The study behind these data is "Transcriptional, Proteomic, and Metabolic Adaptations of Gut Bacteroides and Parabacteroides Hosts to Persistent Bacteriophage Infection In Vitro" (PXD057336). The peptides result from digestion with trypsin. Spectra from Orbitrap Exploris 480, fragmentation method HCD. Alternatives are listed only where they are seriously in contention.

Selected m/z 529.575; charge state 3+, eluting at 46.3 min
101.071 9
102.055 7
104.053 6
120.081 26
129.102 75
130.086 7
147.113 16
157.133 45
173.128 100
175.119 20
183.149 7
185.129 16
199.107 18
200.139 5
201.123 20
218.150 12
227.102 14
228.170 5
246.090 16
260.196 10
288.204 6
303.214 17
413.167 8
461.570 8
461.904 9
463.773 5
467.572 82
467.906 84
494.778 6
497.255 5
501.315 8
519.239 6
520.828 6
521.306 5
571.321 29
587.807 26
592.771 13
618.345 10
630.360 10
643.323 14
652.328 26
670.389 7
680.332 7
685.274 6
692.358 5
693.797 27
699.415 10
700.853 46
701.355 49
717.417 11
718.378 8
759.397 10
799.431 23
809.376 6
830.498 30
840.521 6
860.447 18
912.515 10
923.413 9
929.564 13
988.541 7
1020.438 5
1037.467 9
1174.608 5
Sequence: TVSDFNNEDFDKR
Confidence: secure, 99%
Molecular formula: C67H99N19O26
Calculated monoisotopic mass: 1585.7009 Da
Explained intensity: 24%
Cleavages seen: 8 of 12
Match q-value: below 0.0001
Species: Parabacteroides distasonis
Peak identities: 102.055 is immonium E | 120.081 is immonium F | 173.128 is a2 | 175.119 is y1 | 201.123 is b2 | 303.214 is y2 | 519.239 is y8^2 | 592.771 is y9^2 | 680.332 is y5 | 685.274 is y11-NH3^2 | 693.797 is y11^2 | 809.376 is y6 | 923.413 is y7 | 1020.438 is y8-NH3 | 1037.467 is y8
Likely also present: ALPEGEKTEENVLR, charge 3, m/z 528.94; its peaks: 185.129 is b2 | 288.204 is y2 | 501.315 is y4 | 630.360 is y5 | 759.397 is y6 | 860.447 is y7 | 988.541 is y8 | 1174.608 is y10